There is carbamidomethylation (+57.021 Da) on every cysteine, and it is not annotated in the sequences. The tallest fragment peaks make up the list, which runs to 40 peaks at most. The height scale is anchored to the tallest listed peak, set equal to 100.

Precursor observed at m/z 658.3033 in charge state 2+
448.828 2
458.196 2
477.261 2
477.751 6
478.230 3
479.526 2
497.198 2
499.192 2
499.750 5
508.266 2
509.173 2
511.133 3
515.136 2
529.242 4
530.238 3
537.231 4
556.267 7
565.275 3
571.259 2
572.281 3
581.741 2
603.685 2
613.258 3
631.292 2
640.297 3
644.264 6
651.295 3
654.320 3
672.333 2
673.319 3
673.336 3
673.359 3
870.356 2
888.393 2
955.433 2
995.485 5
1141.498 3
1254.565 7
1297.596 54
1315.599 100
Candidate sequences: {"ADDARDPERDR": "90%"}
Modifications: none; Calculated mass: 1314.5913 Da; Explained intensity: 48%; Cleavages seen: 5 of 10; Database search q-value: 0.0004; Source protein: 2-polyprenylphenol 6-hydroxylase accessory protein ubiB (CCNA_03421, A0A0H3CD82); Residues: 2-12; Protein's organism: Caulobacter vibrioides; Order taken from the database: A1-D2, D3-R5, P7-E8, R9-D10
Matched peaks:
| m/z | ion |
|---|---|
| 672.333 | y_5 |
| 565.275 | y_9^2 |
| 529.242 | b_5 |
| 644.264 | b_6 +D |
| 870.356 | b_8 +PE |
| 1141.498 | b_10 +RD |
| 654.320 | y_5-18 |
| 556.267 | y_9-18^2 |
| 1315.599 | precursor |

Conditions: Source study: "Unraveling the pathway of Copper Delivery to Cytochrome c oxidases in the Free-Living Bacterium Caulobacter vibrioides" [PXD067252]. Sample from Caulobacter vibrioides NA1000. Sample details: strain: NA1000; material: whole cells. Enzymatic digestion was performed using trypsin. Instrument | timsTOF Pro.